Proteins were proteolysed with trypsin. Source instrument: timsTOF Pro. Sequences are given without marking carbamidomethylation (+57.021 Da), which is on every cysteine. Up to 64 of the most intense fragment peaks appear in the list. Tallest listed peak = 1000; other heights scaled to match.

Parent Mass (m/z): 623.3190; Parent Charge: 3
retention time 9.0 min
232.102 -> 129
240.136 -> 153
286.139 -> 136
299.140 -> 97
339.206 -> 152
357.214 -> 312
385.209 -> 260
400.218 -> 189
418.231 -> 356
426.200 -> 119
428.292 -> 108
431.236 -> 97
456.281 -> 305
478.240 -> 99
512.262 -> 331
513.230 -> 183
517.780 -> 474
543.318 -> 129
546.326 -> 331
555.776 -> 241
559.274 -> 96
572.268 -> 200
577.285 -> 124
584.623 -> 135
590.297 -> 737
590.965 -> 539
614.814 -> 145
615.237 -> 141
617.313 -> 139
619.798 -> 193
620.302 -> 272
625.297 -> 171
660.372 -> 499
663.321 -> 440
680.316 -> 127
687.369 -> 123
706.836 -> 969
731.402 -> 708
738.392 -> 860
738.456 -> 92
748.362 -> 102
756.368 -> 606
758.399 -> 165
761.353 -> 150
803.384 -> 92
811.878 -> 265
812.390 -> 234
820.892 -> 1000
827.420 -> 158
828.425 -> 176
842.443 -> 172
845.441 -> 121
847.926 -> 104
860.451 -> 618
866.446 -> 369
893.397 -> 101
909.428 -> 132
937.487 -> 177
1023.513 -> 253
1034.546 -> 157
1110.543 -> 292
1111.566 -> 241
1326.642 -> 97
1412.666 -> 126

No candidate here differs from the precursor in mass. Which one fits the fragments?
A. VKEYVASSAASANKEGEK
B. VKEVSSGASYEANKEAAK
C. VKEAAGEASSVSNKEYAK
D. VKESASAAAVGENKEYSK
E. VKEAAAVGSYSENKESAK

B (VKEVSSGASYEANKEAAK). Matches among the b and y ions: 4 for A, 21 for B, 3 for C, 3 for D and 3 for E.

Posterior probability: 99%
Fragment matches:
| m/z | ion |
|---|---|
| 820.892 | y16++ |
| 706.836 | y14++ |
| 590.297 | y17+++ |
| 731.402 | y7 |
| 860.451 | y8 |
| 756.368 | y15++ |
| 660.372 | y6 |
| 663.321 | y13++ |
| 418.231 | y4 |
| 546.326 | y5 |
| 512.262 | y9++ |
| 357.214 | b3 |
| 456.281 | b4 |
| 1110.543 | y10 |
| 620.302 | y12++ M+1 |
| 811.878 | y16-H2O++ |
| 1023.513 | y9 |
| 555.776 | y10++ |
| 619.798 | y12++ |
| 400.218 | y4-H2O |
| 842.443 | y8-H2O |
| 758.399 | b8 |
| 827.420 | b9-H2O |
| 339.206 | b3-H2O |
| 617.313 | precursor-H2O+++ |
| 543.318 | b5 |
| 1412.666 | y14 |
| 687.369 | b7 |
| 845.441 | b9 |